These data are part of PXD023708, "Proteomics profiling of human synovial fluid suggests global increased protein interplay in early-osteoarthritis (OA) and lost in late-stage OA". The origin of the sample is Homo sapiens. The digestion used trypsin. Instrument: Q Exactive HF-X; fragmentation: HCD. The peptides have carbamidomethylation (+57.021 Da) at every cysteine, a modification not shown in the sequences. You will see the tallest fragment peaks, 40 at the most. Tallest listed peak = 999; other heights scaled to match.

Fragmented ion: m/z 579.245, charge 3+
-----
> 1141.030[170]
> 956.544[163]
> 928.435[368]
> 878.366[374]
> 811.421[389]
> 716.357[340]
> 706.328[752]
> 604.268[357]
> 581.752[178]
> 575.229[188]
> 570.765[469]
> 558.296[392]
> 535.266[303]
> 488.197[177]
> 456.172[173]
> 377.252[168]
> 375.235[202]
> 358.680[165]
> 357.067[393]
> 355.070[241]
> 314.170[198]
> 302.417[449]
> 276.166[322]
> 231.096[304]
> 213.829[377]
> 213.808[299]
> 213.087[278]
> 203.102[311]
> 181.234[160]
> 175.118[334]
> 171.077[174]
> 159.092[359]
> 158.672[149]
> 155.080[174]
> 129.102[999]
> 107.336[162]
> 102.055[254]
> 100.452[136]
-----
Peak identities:
mz,ion
175.118,y1 +R
276.166,y2 +T
375.235,y3 +V
535.266,y4 +C
706.328,y6 +GN
231.096,b2 +TE
488.197,b4 +EQ
575.229,b5 +S
213.087,b2-H2O
203.102,a2
456.172,int PGEGD
102.055,immonium E
Best candidate: TEEQSPGEGDGNCVTR 0.99
PTMs: only the fixed ones
Calculated monoisotopic mass: 1734.7115 Da
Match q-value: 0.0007
Protein match: Ceruloplasmin (CP, P00450)
Taxon: Homo sapiens
Specificity: one end was not made by the enzyme